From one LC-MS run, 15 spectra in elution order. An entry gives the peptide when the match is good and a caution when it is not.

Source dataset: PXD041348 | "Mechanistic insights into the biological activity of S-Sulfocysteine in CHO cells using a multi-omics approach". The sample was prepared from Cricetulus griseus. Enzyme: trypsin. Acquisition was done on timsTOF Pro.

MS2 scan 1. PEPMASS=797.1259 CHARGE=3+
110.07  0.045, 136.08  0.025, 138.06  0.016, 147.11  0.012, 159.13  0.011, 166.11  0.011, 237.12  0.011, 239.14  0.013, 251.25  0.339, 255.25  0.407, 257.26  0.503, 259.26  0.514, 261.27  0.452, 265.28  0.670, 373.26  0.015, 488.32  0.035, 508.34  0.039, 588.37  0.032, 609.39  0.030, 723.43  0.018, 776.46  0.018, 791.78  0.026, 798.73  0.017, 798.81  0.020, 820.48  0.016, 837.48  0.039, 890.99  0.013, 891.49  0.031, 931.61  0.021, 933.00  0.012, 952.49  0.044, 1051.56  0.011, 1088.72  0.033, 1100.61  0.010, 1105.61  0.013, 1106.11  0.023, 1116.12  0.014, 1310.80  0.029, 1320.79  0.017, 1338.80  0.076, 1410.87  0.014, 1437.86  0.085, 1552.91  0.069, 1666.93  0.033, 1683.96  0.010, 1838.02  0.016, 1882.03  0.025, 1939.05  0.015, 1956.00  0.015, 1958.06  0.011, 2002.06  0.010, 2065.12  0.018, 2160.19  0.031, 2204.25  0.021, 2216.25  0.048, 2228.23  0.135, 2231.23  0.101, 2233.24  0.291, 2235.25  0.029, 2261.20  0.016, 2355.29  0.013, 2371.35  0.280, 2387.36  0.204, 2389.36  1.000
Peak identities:
110.07,immonium H
488.32,b3(2+)
508.34,y2
588.37,b5(2+)
609.39,y3
723.43,y4
837.48,y5
890.99,b10(2+)
933.00,b11-NH3(2+)
952.49,y6
1051.56,y7
1088.72,b4
1310.80,a6
1320.79,b6-H2O
1338.80,b6
1437.86,b7
1552.91,b8
1666.93,b9
1882.03,b11
1939.05,b12
2389.36,precursor
Best match: (+304.21)-K(+304.21)HTLSYVDNNTGK(+304.21)
Reliability: high
Alternative assignments: none
Mass error: -1.0 ppm; Explained intensity: 28%; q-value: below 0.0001

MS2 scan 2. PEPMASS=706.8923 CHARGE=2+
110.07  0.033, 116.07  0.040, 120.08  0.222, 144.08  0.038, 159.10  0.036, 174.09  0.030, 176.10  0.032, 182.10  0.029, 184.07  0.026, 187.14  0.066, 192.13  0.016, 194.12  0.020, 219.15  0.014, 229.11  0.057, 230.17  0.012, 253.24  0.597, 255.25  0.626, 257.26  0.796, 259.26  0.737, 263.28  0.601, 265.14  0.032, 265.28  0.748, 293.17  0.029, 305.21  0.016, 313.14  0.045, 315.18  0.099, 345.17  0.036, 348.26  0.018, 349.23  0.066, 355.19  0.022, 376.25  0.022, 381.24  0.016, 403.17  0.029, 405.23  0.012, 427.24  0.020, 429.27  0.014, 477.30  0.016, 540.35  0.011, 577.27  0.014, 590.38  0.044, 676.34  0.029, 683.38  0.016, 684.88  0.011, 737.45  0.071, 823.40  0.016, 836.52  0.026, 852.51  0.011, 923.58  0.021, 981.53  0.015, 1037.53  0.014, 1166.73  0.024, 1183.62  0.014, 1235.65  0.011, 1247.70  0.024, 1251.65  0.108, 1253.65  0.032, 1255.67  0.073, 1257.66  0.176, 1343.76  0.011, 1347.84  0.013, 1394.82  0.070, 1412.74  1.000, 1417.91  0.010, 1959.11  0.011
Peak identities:
120.08,immonium F
305.21,cleaved tag
348.26,a1
376.25,b1
477.30,b2
577.27,y5
590.38,b3
676.34,y6
737.45,b4
823.40,y7
836.52,b5
1037.53,y9
Best match: (+304.21)-ATLFVSNNSR
Reliability: high
Alternative assignments: none
Mass error: -3.1 ppm; Explained intensity: 7%; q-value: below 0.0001

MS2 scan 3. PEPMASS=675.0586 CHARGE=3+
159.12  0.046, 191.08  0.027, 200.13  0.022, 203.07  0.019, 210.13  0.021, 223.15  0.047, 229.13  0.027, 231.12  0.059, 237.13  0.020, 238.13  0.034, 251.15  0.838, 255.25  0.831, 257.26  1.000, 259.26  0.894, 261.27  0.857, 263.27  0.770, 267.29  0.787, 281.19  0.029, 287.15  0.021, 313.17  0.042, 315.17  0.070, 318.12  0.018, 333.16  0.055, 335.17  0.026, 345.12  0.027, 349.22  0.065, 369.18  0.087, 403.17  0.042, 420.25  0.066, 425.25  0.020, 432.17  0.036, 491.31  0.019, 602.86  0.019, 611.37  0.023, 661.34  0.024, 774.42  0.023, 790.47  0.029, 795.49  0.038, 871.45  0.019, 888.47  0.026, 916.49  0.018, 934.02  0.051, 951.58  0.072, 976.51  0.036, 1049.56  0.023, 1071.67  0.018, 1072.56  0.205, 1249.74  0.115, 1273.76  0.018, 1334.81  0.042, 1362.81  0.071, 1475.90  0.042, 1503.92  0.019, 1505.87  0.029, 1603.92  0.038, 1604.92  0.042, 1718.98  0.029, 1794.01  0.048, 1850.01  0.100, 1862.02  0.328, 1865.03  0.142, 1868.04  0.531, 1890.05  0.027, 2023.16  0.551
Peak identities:
318.12,y2-NH3
432.17,y3-NH3
491.31,a2
661.34,y5
774.42,y6
871.45,y7-NH3
888.47,y7
1072.56,y9
1249.74,b6
1362.81,b7
1475.90,b8
1603.92,y11
1604.92,y11 isotope
2023.16,precursor
Best match: (+304.21)-DVK(+304.21)PSNILVNC(+57.02)R
Reliability: high
Alternative assignments: none
Mass error: -0.1 ppm; Explained intensity: 13%; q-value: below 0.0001

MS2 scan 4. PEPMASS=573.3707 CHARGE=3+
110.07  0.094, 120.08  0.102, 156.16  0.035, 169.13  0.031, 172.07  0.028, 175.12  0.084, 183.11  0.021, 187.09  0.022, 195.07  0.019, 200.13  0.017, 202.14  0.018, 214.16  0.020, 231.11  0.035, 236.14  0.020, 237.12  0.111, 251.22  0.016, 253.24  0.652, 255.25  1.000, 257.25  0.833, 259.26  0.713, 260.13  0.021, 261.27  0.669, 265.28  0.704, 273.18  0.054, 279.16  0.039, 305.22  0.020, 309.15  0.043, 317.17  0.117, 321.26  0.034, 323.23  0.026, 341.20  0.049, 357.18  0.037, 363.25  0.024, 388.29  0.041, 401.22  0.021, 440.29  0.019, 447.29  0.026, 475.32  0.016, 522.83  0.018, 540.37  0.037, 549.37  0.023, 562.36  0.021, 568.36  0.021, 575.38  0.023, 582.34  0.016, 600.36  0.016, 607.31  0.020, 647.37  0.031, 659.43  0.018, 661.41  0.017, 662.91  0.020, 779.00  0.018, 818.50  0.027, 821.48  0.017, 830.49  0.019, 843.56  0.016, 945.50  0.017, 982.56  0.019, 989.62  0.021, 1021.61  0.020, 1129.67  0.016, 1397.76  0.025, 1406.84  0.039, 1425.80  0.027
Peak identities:
175.12,y1
401.22,y3
475.32,b2
659.43,b7(2+)
Best match: (+304.21)-LGTPVK(+304.21)LEPR
Reliability: very low
Alternative assignments: none

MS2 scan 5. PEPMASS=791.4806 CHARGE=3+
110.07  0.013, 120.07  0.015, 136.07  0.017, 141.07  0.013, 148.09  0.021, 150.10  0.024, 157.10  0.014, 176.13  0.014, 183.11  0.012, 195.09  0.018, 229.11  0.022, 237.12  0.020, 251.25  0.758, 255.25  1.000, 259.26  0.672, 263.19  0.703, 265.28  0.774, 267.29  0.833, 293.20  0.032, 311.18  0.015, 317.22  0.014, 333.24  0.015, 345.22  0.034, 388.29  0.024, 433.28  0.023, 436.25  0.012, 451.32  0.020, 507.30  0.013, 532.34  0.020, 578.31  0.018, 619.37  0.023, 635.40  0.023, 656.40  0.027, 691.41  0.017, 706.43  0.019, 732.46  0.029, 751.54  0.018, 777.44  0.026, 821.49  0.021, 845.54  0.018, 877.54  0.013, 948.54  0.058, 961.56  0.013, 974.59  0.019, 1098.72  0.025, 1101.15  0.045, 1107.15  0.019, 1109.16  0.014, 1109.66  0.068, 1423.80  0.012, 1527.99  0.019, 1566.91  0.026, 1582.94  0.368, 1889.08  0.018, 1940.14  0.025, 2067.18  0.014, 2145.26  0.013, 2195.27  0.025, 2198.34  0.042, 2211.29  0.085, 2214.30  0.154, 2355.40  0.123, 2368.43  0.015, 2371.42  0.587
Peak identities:
433.28,b1
451.32,y1
532.34,b2
619.37,b3
691.41,y7-NH3(2+)
732.46,b4
845.54,b5
877.54,y10(2+)
961.56,b12(2+)
974.59,b6
1098.72,y4
1940.14,y12
Best match: (+304.21)-QVSILESVNTNK(+304.21)K(+304.21)
Reliability: high
Alternative assignments: none
Mass error: -2.4 ppm; Explained intensity: 3%; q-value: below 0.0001

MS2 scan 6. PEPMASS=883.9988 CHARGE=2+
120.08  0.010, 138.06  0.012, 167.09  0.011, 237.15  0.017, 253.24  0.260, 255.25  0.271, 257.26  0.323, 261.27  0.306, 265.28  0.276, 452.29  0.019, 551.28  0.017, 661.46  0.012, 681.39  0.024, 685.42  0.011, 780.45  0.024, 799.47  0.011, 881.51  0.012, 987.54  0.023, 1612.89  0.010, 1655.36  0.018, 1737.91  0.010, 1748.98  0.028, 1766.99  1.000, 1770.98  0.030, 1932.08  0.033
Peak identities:
120.08,immonium F
681.39,b3
685.42,y3
780.45,b4
881.51,b5
987.54,y6
1766.99,precursor
Best match: (+304.21)-FTQVTSNSFK(+304.21)
Reliability: high
Alternative assignments: none
Mass error: -1.7 ppm; Explained intensity: 40%; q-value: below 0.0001

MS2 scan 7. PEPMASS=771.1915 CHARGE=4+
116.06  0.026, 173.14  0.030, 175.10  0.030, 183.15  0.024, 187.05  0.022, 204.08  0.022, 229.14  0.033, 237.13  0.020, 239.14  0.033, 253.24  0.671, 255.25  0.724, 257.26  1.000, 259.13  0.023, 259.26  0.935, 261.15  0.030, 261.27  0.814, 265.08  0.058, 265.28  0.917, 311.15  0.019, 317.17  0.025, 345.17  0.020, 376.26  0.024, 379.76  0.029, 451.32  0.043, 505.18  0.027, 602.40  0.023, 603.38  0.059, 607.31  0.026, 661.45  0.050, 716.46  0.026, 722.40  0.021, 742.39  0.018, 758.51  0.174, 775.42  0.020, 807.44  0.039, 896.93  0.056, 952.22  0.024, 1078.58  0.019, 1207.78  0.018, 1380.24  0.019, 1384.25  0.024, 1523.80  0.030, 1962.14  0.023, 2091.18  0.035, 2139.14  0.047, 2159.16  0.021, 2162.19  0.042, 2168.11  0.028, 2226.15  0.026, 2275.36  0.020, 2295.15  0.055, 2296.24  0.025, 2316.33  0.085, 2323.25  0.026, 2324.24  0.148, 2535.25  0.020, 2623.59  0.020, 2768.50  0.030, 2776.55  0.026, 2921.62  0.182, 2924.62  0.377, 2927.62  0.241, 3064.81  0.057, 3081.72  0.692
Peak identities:
376.26,b1
379.76,y4(2+)
451.32,y1
607.31,b3
661.45,y3
742.39,b15(3+)
758.51,y4
775.42,b16(3+)
807.44,b5
896.93,b14(2+)
1962.14,y12
2091.18,y13
2162.19,y14
2296.24,a16
2324.24,b16
3081.72,precursor
Best match: (+304.21)-AC(+57.02)ALSIAESC(+57.02)RPGDK(+304.21)VPPIK(+304.21)
Reliability: high
Alternative assignments: none
Mass error: +2.4 ppm; Explained intensity: 17%; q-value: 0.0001

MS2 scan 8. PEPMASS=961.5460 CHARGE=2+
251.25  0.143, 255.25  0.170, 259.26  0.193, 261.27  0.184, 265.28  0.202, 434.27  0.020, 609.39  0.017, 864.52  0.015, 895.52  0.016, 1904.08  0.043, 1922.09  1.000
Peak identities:
434.27,b1
609.39,y3
864.52,b5
895.52,y6
1922.09,precursor
Best match: (+304.21)-EIFGLYGQTTGK(+304.21)
Reliability: high
Alternative assignments: none
Mass error: -1.6 ppm; Explained intensity: 53%; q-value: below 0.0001

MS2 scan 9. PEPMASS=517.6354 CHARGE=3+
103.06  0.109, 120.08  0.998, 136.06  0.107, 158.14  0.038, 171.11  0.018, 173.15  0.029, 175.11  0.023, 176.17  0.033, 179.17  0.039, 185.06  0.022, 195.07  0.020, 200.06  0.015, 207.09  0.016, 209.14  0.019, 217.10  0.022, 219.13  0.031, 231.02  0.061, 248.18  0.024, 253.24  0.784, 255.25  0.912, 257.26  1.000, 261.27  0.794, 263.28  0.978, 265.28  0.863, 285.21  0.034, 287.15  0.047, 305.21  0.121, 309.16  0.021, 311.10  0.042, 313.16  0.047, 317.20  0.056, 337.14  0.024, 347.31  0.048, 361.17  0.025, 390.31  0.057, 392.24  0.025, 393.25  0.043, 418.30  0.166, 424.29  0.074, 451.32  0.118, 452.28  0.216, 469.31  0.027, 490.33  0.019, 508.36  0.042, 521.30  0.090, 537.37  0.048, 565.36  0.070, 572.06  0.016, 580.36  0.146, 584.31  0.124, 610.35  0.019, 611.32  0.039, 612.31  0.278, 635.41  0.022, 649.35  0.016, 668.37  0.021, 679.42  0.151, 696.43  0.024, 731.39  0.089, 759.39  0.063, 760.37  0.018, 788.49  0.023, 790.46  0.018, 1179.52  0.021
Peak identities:
120.08,immonium F
305.21,cleaved tag
424.29,a1
451.32,y1
452.28,b1
580.36,y2
584.31,a2
612.31,b2
679.42,y3
731.39,a3
759.39,b3
Best match: (+304.21)-FC(+57.02)FLVEK(+304.21)
Reliability: high
Alternative assignments: none
Mass error: +1.3 ppm; Explained intensity: 25%; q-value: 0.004

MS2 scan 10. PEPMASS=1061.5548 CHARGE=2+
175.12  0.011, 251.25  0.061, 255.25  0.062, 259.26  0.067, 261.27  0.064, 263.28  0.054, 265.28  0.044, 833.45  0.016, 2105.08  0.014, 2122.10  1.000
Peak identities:
175.12,y1
833.45,b4
2122.10,precursor
Best match: (+304.21)-EWNVPFQQPSFPSVR
Reliability: low
Alternative assignments: none

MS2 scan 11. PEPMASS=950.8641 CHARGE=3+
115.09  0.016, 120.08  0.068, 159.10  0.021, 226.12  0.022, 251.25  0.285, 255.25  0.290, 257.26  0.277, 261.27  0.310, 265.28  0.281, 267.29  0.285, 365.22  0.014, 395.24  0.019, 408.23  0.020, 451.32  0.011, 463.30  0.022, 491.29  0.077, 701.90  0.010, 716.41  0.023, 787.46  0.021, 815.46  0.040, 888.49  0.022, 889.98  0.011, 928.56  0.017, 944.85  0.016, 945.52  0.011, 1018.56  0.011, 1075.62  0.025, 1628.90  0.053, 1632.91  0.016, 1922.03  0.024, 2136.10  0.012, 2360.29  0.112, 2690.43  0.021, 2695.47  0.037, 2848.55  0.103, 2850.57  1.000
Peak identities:
120.08,immonium F
451.32,y1
463.30,a1
491.29,b1
701.90,y7(2+)
716.41,b3
888.49,y10(2+)
928.56,b5
944.85,precursor-H2O(3+)
1018.56,y12(2+)
1075.62,b6
1628.90,y9
2360.29,y15
2850.57,precursor
Best match: (+304.21)-WPQVLFFPEGTC(+57.02)SNK(+304.21)K(+304.21)
Reliability: high
Alternative assignments: none
Mass error: -0.5 ppm; Explained intensity: 41%; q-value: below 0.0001

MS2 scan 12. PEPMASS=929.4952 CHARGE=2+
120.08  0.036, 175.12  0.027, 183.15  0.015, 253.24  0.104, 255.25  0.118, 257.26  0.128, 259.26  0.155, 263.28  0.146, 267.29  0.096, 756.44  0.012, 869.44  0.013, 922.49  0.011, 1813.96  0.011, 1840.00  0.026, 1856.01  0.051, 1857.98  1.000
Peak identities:
120.08,immonium F
175.12,y1
869.44,b5
1857.98,precursor
Best match: (+304.21)-QTMGFPLLTFQDR
Reliability: low
Alternative assignments: none

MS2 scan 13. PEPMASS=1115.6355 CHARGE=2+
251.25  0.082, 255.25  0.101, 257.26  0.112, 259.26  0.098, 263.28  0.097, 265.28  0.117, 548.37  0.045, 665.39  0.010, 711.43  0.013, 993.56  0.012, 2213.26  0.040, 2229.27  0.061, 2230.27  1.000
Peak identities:
548.37,y2
665.39,b3
711.43,y3
993.56,b6
2230.27,precursor
Best match: (+304.21)-NFVSQIVAENLYPK(+304.21)
Reliability: high
Alternative assignments: none
Mass error: -4.0 ppm; Explained intensity: 60%; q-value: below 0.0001

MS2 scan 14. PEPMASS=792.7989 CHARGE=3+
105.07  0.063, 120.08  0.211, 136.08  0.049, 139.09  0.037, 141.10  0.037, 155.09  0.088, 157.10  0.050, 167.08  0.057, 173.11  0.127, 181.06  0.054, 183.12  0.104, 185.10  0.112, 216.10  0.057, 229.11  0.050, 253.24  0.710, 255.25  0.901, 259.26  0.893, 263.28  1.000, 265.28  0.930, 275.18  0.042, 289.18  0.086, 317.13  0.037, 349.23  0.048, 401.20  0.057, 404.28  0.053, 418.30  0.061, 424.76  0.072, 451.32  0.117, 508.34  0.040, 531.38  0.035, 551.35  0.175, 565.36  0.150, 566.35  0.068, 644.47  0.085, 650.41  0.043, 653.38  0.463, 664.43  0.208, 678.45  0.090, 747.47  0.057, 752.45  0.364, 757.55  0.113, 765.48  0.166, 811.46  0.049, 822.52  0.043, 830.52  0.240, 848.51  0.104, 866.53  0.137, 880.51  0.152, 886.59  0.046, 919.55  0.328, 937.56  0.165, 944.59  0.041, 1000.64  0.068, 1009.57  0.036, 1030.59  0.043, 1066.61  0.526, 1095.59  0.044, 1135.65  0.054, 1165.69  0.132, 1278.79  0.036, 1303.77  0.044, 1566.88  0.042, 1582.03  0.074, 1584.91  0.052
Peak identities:
418.30,b1
451.32,y1
508.34,y2
531.38,b2
565.36,y3
644.47,b3
678.45,y4
757.55,b4
886.59,b5
1000.64,b7
1135.65,y8
Best match: (+304.21)-LLLLEGGPGSPSC(+57.02)LLGGK(+304.21)
Reliability: high
Alternative assignments: none
Mass error: +0.2 ppm; Explained intensity: 8%; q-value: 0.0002
Probable second peptide in the scan: (+304.21)-VFLTTAEVISQQVSDK(+304.21), charge 3, m/z 791.79; its peaks: b2 551.35, y2 566.35, y3 653.38, b3 664.43, y4 752.45, b4 765.48, b5 866.53, y5 880.51, b7 1066.61, y7 1095.59, b8 1165.69

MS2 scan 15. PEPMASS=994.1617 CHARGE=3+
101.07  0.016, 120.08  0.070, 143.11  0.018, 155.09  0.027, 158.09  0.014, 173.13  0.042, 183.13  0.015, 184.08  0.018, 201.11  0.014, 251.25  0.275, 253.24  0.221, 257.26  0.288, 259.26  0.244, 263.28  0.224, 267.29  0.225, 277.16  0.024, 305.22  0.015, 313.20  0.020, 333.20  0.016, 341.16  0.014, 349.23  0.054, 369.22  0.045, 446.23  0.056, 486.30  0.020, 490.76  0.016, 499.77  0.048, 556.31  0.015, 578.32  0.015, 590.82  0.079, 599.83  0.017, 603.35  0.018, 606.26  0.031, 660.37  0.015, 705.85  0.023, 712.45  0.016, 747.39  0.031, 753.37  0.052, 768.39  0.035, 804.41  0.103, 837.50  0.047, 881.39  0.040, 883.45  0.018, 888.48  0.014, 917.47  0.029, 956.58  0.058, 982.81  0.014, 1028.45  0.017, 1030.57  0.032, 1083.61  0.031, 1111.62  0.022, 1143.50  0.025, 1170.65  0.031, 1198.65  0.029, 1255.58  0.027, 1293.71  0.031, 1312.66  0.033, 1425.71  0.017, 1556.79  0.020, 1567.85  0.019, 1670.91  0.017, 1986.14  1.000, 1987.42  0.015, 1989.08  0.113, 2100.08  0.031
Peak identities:
120.08,immonium F
158.09,y1-NH3
446.23,y4
603.35,b3
606.26,y5
660.37,b4
747.39,b5
804.41,b6
881.39,y7
883.45,b7-H2O
1028.45,y8
1083.61,a9
1111.62,b9
1170.65,a10
1198.65,b10
1255.58,y10
1293.71,b11-H2O
1425.71,y12
2100.08,b18
Best match: (+304.21)-NPSGSGPPLSIEDLGLNFQFC(+57.02)PSSR
Reliability: high
Alternative assignments: none
Mass error: -3.0 ppm; Explained intensity: 15%; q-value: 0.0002